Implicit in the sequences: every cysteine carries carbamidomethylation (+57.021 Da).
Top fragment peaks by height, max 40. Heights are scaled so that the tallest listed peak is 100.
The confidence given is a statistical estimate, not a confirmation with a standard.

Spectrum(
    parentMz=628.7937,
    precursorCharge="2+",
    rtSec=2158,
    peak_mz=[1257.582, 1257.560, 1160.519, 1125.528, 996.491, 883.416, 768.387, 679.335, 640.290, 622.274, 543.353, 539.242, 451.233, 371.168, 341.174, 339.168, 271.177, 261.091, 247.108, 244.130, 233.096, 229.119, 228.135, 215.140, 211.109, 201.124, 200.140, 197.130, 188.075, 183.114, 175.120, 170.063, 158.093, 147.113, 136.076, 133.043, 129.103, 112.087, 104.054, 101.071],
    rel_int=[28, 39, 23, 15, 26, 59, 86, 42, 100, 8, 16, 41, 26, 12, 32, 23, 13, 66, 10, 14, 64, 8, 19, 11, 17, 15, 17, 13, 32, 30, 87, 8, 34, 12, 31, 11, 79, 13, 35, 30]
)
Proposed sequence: MELDKTFCGR - 99%
Chemical formula: C52H85N15O17S2
Intensity explained: 55%
Bonds covered: 7 of 9
Precursor neutral mass: 1255.573 Da
Order taken from the database: F7-G9
Matched peaks:
640.290 y5
175.120 y1
768.387 y6
261.091 b2
233.096 a2
883.416 y7
539.242 y4
104.054 imm(M)
158.093 y1-NH3
996.491 y8
201.124 internal LD-CO
1125.528 y9
244.130 internal DK
112.087 imm(R-NH3)
133.043 imm(C(cam))
229.119 internal LD
622.274 y5-H2O

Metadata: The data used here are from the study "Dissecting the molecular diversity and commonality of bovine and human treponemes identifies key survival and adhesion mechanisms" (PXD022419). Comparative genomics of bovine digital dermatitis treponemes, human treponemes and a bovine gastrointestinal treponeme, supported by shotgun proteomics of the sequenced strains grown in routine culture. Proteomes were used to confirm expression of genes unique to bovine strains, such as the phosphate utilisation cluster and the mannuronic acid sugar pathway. Sample conditions: material: cell pellet. Peptides were produced with trypsin as the protease. Note that the instrument was Q Exactive.